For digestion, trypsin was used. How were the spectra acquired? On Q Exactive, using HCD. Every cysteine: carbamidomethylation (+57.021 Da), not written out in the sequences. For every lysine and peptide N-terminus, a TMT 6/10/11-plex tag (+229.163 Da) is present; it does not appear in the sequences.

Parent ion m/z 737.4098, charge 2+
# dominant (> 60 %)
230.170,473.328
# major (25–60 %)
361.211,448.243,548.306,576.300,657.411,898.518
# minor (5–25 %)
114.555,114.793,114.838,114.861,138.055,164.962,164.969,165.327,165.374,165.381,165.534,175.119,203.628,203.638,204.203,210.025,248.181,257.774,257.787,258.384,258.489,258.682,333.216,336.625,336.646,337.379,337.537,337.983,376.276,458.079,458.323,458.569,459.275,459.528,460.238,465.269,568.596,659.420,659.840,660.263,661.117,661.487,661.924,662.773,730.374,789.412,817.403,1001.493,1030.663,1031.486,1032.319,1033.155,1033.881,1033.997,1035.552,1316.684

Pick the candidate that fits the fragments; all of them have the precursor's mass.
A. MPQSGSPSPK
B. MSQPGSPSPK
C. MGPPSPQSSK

MSQPGSPSPK, candidate B.

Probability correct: 0.99
Peak labels:
- 230.17: tag ion
- 333.22: a1
- 361.21: b1
- 376.28: y1
- 448.24: b2
- 473.33: y2
- 548.31: a3
- 576.30: b3
- 657.41: y4
- 730.37: b5
- 789.41: a6
- 817.40: b6
- 898.52: y7
- 1001.49: b8